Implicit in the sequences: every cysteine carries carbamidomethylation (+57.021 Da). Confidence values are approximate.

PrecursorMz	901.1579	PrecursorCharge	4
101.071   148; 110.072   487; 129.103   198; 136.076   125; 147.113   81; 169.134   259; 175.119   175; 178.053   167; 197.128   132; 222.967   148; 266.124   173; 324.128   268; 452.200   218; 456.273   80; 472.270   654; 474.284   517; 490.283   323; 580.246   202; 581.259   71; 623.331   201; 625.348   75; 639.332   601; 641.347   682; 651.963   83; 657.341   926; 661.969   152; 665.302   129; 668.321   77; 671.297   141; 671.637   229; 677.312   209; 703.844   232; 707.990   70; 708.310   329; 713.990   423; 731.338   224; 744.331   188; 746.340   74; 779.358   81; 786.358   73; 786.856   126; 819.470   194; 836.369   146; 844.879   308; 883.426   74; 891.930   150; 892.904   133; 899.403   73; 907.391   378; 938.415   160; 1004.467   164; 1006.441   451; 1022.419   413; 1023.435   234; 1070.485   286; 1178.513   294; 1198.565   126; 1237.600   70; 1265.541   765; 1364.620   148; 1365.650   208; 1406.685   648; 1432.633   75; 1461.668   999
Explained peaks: {"175.119": "y1", "581.259": "y5", "744.331": "y6", "907.391": "y7", "1022.419": "y8", "1178.513": "y10", "1265.541": "y11", "1364.620": "y12", "1461.668": "y13", "731.338": "y13++", "324.128": "b3", "580.246": "b5", "708.310": "b6", "844.879": "b15++", "1006.441": "b17++", "671.297": "b17+++", "1070.485": "b18++", "713.990": "b18+++", "746.340": "b19+++", "779.358": "b20+++", "786.358": "y14-H2O++", "786.856": "y14-NH3++", "836.369": "b15-NH3++", "169.134": "int PV-CO", "197.128": "int PV", "266.124": "int HQ", "101.071": "immonium Q", "110.072": "immonium H", "136.076": "immonium Y", "671.637": "b17+++ iso1"}
Sequence: ADHQQQPHYASRPGDWHQPVSGVDYYEGGYR via the M+1 peak 90%
Cleavages seen: 14 of 30
Organism: Homo sapiens
Neutral mass: 3600.602 Da (M+1 peak)
Order not fixed by the main ion series: A1-H3, P7-D15, W16-H17, G22-V23, E27-Y30

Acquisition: The sample derives from Homo sapiens. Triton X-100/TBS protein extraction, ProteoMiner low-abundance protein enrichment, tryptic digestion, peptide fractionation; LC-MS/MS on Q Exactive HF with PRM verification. Sample conditions: material: liver tissue; method: LC-MS/MS, Q Exactive HF. Digestion enzyme: trypsin. Ions fragmented via HCD.